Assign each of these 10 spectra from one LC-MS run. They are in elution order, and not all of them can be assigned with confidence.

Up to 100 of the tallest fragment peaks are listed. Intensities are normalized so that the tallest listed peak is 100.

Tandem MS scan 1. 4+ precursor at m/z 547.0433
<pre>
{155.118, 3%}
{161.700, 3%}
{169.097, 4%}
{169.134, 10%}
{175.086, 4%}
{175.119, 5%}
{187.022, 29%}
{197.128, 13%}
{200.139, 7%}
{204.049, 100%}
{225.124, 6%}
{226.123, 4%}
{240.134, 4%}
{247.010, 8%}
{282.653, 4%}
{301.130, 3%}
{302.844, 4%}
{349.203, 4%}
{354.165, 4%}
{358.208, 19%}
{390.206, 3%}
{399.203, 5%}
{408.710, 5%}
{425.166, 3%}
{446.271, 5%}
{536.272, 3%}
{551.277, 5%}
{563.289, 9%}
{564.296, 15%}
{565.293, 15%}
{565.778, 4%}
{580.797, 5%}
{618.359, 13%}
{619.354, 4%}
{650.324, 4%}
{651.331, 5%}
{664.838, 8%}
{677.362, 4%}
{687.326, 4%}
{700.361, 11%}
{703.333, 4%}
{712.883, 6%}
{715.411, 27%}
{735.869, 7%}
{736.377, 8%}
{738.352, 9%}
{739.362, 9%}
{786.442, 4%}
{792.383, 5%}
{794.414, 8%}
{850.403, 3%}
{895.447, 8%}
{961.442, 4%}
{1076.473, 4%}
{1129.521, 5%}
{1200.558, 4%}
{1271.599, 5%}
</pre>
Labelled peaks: [(446.271, "y4+"), (618.359, "y6+ +AT"), (715.411, "y7+ +P"), (358.208, "y7++"), (786.442, "y8+ +A"), (677.362, "y14++"), (712.883, "y15++ +A"), (794.414, "y16++ +Y"), (895.447, "y17++ +W[Oxidation]"), (200.139, "b2+ +AK"), (580.797, "b10++"), (664.838, "b12++ +PA"), (700.361, "b13++ +A"), (735.869, "b14++ +A"), (349.203, "y7-H2O++"), (240.134, "int. PAA"), (399.203, "int. PVW[Oxidation]"), (736.377, "b14++ iso1")]
What it could be:
1. AKPVW[Oxidation]YAGRDPAAAPATGNKK (70%)

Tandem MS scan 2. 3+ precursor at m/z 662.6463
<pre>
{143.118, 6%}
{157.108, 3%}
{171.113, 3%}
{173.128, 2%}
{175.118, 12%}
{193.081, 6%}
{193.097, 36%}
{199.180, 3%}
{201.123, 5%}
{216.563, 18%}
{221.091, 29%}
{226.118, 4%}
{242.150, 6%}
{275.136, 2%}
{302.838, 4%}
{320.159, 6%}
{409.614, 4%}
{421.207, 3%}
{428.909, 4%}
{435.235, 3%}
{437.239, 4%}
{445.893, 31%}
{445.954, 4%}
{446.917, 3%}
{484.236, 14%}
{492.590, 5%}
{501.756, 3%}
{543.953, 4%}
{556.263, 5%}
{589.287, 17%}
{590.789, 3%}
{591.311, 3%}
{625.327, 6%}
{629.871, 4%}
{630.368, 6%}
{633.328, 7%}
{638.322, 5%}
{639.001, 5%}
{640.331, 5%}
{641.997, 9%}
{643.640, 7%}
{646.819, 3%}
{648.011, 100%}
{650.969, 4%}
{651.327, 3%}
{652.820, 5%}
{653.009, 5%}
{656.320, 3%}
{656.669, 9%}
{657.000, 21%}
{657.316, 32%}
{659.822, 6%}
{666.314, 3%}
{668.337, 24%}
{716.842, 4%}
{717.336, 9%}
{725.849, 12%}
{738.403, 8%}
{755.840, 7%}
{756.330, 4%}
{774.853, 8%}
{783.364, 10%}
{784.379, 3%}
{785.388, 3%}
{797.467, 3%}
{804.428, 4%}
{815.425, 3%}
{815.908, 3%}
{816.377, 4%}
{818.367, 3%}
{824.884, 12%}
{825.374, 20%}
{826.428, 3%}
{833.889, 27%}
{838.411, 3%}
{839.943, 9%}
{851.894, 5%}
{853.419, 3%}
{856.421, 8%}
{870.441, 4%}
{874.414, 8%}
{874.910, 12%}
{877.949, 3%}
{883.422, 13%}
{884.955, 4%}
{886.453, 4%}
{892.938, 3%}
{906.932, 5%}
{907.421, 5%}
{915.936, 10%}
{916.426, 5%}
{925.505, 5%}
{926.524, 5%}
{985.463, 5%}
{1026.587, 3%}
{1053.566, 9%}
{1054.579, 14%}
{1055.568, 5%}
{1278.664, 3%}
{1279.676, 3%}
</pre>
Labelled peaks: [(175.118, "y1+ +R"), (435.235, "y3+ +PY"), (668.337, "y12++"), (725.849, "y13++ +D"), (783.364, "y14++ +D"), (833.889, "y15++ +T"), (556.263, "y15+++"), (883.422, "y16++ +V"), (589.287, "y16+++"), (643.640, "y17+++ +Y"), (221.091, "b2+ +GY"), (320.159, "b3+ +V"), (421.207, "b4+ +T"), (824.884, "b16++"), (157.108, "y1-H2O+"), (659.822, "y12-NH3++"), (716.842, "y13-H2O++"), (717.336, "y13-NH3++"), (774.853, "y14-NH3++"), (825.374, "y15-NH3++"), (874.414, "y16-H2O++"), (874.910, "y16-NH3++"), (193.097, "a2+")]
What it could be:
1. GYVTDDGQGMGR[Methyl]GSRPYR (40%)
2. GYVTDDGQGMGRGSR[Methyl]PYR (40%)

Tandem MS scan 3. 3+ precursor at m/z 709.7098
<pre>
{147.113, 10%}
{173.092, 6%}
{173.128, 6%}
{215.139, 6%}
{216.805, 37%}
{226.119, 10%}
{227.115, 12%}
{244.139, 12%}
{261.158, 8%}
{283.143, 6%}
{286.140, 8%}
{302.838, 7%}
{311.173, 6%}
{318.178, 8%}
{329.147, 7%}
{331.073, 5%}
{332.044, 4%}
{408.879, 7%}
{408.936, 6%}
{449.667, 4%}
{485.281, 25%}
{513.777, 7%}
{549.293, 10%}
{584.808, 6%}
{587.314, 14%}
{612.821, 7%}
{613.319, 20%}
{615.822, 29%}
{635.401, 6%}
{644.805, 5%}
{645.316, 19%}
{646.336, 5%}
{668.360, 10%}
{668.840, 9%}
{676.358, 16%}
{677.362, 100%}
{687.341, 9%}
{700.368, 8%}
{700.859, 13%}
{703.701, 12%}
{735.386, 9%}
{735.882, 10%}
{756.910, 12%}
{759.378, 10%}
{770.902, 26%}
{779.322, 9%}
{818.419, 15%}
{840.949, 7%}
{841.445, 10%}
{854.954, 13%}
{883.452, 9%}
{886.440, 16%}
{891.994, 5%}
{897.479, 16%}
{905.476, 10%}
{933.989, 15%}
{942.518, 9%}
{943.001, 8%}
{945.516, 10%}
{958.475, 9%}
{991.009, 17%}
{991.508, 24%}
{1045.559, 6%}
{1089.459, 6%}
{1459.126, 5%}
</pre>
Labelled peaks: [(147.113, "y1+ +K"), (261.158, "y2+ +N"), (318.178, "y3+ +G"), (587.314, "y6+ +PAT"), (897.479, "y10+"), (584.808, "y12++ +RD"), (613.319, "y13++ +G"), (244.139, "b2+ +SR"), (615.822, "b10++"), (735.386, "b13++ +PAA"), (770.902, "b14++ +A"), (854.954, "b16++ +PA"), (905.476, "b17++ +T"), (933.989, "b18++ +G"), (991.009, "b19++ +N"), (735.882, "y15-NH3++"), (227.115, "b2-NH3+"), (703.701, "precursor-H2O+++"), (311.173, "int. PAAA"), (991.508, "b19++ iso1")]
What it could be:
1. SRPIWYVGRDPAAAPATGNK (99%)

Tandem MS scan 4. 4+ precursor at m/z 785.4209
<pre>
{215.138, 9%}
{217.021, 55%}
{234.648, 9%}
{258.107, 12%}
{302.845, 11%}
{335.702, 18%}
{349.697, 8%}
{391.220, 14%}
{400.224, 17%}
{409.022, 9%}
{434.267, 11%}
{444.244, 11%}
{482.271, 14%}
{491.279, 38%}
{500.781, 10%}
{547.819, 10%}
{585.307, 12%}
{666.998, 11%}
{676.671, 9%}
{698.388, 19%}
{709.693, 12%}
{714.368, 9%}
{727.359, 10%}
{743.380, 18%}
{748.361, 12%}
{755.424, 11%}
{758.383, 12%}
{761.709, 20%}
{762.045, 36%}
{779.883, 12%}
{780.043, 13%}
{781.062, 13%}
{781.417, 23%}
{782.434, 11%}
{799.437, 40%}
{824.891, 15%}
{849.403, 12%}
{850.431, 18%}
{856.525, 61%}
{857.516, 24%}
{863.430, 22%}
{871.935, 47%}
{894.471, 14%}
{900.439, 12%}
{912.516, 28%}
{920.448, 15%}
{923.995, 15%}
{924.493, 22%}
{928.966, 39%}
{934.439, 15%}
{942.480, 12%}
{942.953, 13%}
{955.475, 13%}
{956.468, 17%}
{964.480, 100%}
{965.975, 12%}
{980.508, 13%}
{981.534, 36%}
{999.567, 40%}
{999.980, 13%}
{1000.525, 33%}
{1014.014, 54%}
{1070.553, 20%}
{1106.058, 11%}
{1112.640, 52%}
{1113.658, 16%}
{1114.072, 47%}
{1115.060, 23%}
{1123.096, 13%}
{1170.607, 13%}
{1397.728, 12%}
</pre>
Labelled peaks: [(856.525, "y8+"), (779.883, "y14++"), (871.935, "y16++ +PS"), (928.966, "y17++ +N"), (964.480, "y18++ +A"), (1014.014, "y19++ +V"), (1070.553, "y20++ +L"), (1114.072, "y21++ +S"), (1170.607, "y22++ +L"), (585.307, "b5+"), (698.388, "b6+ +I"), (349.697, "b6++"), (799.437, "b7+ +T"), (400.224, "b7++"), (912.516, "b8+ +L"), (999.567, "b9+ +S"), (1112.640, "b10+ +L"), (761.709, "b21+++"), (863.430, "y16-NH3++"), (920.448, "y17-NH3++"), (955.475, "y18-H2O++"), (781.417, "b7-H2O+"), (391.220, "b7-H2O++"), (981.534, "b9-H2O+"), (491.279, "b9-H2O++"), (547.819, "b10-H2O++"), (782.434, "b15-NH3++"), (215.138, "int. IT"), (762.045, "b21+++ iso1")]
What it could be:
1. VTNRNITLSLVANPSHLEAVDPVVQGKTK with a calcium ion in place of two protons (+37.947 Da); the site is not settled (40%)

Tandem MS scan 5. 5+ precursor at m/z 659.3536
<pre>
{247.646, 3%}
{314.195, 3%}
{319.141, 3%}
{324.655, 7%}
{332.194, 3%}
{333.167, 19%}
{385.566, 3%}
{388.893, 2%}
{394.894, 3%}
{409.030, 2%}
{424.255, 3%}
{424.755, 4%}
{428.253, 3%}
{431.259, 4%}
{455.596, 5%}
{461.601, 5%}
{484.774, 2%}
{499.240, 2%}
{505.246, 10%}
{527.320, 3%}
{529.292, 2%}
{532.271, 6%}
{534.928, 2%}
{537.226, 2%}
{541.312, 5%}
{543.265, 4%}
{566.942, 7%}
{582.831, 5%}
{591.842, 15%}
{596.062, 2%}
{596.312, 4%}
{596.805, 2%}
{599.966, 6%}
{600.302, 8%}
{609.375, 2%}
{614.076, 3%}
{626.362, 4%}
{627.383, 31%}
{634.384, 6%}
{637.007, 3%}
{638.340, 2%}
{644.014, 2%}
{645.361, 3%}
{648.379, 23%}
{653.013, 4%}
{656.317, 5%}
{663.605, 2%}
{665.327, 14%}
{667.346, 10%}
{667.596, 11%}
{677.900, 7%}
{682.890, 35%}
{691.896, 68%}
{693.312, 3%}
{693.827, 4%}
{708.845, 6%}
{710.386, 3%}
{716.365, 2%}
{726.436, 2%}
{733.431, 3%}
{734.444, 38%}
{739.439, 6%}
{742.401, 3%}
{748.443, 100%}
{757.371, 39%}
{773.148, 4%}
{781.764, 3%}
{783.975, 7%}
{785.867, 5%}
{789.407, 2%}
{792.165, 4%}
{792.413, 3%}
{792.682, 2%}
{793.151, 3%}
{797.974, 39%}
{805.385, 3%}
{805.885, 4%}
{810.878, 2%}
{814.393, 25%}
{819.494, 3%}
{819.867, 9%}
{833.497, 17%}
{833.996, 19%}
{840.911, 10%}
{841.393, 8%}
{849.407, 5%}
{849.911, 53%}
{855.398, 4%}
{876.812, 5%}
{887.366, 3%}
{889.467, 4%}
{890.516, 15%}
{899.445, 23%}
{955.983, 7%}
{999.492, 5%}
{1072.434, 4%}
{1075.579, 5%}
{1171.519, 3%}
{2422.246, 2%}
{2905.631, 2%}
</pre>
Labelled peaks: [(332.194, "y3+ +QGK"), (431.259, "y4+ +V"), (627.383, "y6+ +PV"), (314.195, "y6++"), (742.401, "y7+ +D"), (596.805, "y11++"), (665.327, "y12++ +H"), (708.845, "y13++ +S"), (757.371, "y14++ +P"), (505.246, "y14+++"), (814.393, "y15++ +N"), (543.265, "y15+++"), (849.911, "y16++ +A"), (566.942, "y16+++"), (899.445, "y17++ +V"), (599.966, "y17+++"), (955.983, "y18++ +L"), (999.492, "y19++ +S"), (484.774, "b8++"), (541.312, "b9++ +I"), (591.842, "b10++ +T"), (394.894, "b10+++"), (648.379, "b11++ +L"), (691.896, "b12++ +S"), (461.601, "b12+++"), (748.443, "b13++ +L"), (797.974, "b14++ +V"), (833.497, "b15++ +A"), (890.516, "b16++ +N"), (626.362, "b17+++ +P"), (889.467, "b24+++"), (656.317, "y12-H2O++"), (805.385, "y15-H2O++"), (805.885, "y15-NH3++"), (840.911, "y16-H2O++"), (841.393, "y16-NH3++"), (2422.246, "y23-NH3+"), (582.831, "b10-H2O++"), (682.890, "b12-H2O++"), (739.439, "b13-H2O++"), (424.255, "int. PVVQ"), (600.302, "y17+++ iso1"), (833.996, "b15++ iso1")]
What it could be:
1. INRVTNRNITLSLVANPSHLEAVDPVVQGK with a calcium ion in place of two protons (+37.947 Da); the site is not settled (90%)

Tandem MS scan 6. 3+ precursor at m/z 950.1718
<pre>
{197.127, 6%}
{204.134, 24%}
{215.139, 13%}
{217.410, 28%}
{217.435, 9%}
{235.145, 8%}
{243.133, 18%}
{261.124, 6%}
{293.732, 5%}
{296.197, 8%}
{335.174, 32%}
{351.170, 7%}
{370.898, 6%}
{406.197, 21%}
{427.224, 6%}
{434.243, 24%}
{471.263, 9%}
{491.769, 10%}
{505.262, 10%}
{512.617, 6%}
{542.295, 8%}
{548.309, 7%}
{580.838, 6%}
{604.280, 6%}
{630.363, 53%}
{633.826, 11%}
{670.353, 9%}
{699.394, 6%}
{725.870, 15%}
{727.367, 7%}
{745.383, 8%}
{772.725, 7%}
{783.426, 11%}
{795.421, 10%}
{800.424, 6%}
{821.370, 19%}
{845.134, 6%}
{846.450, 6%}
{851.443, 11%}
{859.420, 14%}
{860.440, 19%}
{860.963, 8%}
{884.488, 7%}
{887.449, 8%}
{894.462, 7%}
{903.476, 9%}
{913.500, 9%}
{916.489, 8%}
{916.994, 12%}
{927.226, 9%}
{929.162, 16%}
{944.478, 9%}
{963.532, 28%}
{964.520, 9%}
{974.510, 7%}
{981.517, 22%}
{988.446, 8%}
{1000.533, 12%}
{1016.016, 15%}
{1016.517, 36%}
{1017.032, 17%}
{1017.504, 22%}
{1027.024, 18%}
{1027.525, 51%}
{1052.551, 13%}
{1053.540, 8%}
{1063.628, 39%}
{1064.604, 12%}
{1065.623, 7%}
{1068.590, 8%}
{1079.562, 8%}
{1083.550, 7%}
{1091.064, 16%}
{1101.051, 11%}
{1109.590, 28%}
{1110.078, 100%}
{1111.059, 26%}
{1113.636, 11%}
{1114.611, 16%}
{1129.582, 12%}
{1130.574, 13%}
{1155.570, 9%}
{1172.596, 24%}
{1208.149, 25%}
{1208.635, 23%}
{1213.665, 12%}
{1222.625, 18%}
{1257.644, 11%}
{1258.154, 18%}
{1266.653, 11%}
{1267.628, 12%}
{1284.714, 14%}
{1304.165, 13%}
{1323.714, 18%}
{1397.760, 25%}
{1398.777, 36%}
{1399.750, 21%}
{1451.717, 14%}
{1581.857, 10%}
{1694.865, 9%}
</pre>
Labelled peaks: -
What it could be: no reliable match

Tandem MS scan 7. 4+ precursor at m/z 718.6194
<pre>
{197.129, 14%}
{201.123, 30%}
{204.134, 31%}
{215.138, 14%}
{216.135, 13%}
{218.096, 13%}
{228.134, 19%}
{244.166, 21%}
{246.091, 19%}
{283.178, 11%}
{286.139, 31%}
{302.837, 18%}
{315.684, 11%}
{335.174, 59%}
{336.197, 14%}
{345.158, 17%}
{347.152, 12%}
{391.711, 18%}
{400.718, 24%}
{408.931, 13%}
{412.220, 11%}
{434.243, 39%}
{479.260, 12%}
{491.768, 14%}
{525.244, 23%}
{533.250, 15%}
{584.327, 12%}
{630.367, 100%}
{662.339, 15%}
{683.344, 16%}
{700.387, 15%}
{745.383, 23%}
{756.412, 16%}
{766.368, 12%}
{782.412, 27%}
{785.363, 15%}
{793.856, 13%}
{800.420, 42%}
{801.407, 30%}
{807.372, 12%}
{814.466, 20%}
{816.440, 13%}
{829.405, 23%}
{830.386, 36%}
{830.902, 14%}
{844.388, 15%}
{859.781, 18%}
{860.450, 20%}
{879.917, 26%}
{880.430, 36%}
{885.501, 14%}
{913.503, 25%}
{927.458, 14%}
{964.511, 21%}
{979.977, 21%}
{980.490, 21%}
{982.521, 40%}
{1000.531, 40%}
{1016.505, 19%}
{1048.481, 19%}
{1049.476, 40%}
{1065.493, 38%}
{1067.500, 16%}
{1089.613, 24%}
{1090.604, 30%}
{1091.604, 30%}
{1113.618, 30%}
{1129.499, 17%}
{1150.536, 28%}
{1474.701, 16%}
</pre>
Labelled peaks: [(204.134, "y2+ +GK"), (335.174, "y3+ +M"), (434.243, "y4+ +V"), (630.367, "y6+ +PV"), (315.684, "y6++"), (745.383, "y7+ +D"), (816.440, "y8+ +A"), (1474.701, "y14+"), (830.386, "y16++ +AN"), (879.917, "y17++ +V"), (979.977, "y19++ +SL"), (201.123, "b2+ +VT"), (800.420, "b7+"), (400.718, "b7++"), (913.503, "b8+ +L"), (1000.531, "b9+ +S"), (1113.618, "b10+ +L"), (662.339, "b18+++"), (927.458, "y18-H2O++"), (782.412, "b7-H2O+"), (391.711, "b7-H2O++"), (982.521, "b9-H2O+"), (491.768, "b9-H2O++"), (197.129, "int. PV"), (215.138, "int. IT"), (228.134, "int. NI")]
What it could be:
1. VTDRNITLSLVANPSHLEAADPVVMGK with an aluminium ion in place of three protons (+23.958 Da); the site is not settled (90%)

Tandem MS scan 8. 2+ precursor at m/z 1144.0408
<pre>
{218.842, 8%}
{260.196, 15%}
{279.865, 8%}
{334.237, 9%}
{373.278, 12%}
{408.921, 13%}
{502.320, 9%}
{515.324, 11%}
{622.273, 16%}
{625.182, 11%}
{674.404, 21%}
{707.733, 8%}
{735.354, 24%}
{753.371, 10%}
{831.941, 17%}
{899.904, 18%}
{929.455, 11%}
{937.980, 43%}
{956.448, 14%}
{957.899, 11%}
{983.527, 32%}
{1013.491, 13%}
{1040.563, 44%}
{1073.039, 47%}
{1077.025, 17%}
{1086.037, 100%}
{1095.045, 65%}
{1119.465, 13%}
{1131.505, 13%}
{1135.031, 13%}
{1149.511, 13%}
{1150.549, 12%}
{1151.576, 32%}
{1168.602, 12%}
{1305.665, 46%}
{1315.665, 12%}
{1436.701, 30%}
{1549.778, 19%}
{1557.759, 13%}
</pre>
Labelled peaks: [(260.196, "y2+ +IK"), (373.278, "y3+ +I"), (502.320, "y4+ +E"), (674.404, "y6+ +TA"), (983.527, "y9+ +PPD"), (1040.563, "y10+ +G"), (1168.602, "y11+ +Q"), (1305.665, "y12+ +H"), (1436.701, "y13+ +M"), (1549.778, "y14+ +L"), (831.941, "y15++ +L"), (937.980, "y17++ +PD"), (625.182, "b6+"), (1119.465, "b10+"), (957.899, "b18++"), (1151.576, "y11-NH3+"), (929.455, "y17-NH3++"), (753.371, "b8-H3PO4+"), (1149.511, "b11-H3PO4+"), (1095.045, "precursor-H3PO4++"), (1135.031, "precursor-H2O++")]
What it could be:
1. GSTS[Phospho]PDLLMHQGPPDTAEIIK (80%)
2. GS[Phospho]TSPDLLMHQGPPDTAEIIK (15%)

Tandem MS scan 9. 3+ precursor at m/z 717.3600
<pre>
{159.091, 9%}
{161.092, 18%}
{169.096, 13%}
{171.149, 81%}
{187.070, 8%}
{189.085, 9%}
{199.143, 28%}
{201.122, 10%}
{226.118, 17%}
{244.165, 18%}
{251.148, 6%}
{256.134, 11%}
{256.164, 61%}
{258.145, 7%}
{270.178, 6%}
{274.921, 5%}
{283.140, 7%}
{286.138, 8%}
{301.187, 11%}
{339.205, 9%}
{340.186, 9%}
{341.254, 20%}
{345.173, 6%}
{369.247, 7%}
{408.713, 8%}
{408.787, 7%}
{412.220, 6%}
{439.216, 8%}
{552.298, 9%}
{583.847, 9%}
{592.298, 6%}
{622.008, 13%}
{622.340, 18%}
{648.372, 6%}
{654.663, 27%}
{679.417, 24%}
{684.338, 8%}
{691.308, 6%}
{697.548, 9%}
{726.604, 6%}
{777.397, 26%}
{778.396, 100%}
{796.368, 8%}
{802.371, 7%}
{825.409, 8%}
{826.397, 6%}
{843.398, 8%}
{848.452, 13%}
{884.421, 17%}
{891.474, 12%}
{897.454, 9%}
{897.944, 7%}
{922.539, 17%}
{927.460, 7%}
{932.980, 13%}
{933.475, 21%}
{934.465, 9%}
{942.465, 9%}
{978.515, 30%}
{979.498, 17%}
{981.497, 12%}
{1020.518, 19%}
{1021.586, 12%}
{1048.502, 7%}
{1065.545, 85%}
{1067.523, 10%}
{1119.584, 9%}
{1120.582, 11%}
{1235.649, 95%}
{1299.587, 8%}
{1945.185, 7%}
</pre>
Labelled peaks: [(244.165, "y2+ +PK"), (777.397, "y6+"), (933.475, "y8+ +GV"), (1020.518, "y9+ +S"), (1119.584, "y10+ +V"), (897.454, "y17++"), (932.980, "y18++ +A"), (981.497, "y19++ +P"), (654.663, "y19+++"), (189.085, "b2+ +TS"), (286.138, "b3+ +P"), (679.417, "y6-H3PO4+"), (922.539, "y9-H3PO4+"), (848.452, "y17-H3PO4++"), (161.092, "a2+"), (258.145, "a3+"), (159.091, "Imm-W"), (1120.582, "y10+ iso1")]
What it could be:
1. TSPAGGTWSSVVSGVPRLS[Phospho]PK (85%)

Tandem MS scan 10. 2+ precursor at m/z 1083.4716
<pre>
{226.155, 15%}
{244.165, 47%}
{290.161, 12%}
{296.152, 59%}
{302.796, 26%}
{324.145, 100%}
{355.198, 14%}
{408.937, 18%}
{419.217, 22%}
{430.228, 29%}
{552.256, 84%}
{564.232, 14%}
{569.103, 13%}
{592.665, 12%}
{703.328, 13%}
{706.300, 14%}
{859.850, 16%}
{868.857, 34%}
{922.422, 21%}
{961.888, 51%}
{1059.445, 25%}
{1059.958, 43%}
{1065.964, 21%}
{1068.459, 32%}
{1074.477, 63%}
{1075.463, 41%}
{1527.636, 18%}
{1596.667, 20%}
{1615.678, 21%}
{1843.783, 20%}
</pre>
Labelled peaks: [(244.165, "y2+ +PK"), (430.228, "y4+ +GE"), (1527.636, "y13+"), (324.145, "b2+ +HW"), (552.256, "b4+ +LD"), (922.422, "b7+ +SPW"), (868.857, "b14++"), (961.888, "b16++ +GE"), (226.155, "y2-H2O+"), (355.198, "y3-H2O+"), (1596.667, "y14-H2O+"), (419.217, "b3-H2O+"), (859.850, "b14-H2O++"), (296.152, "a2+"), (1074.477, "precursor-H2O++")]
What it could be:
1. HWLDSPWPGFFNVDGEPK plus a calcium ion in place of two protons (+37.947 Da), site not determined (40%)

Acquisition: Sample source (organism): Mus musculus. Sample conditions: strain: NRAS-mutated mouse melanoma cells; material: cultured melanoma cells; medium: HAM F-12 with 10% fetal bovine serum; extract: anti-ARAF immunoprecipitation, on-bead tryptic digest. Protein cleavage by trypsin. Instrument: Q Exactive HF-X (fragmentation by HCD).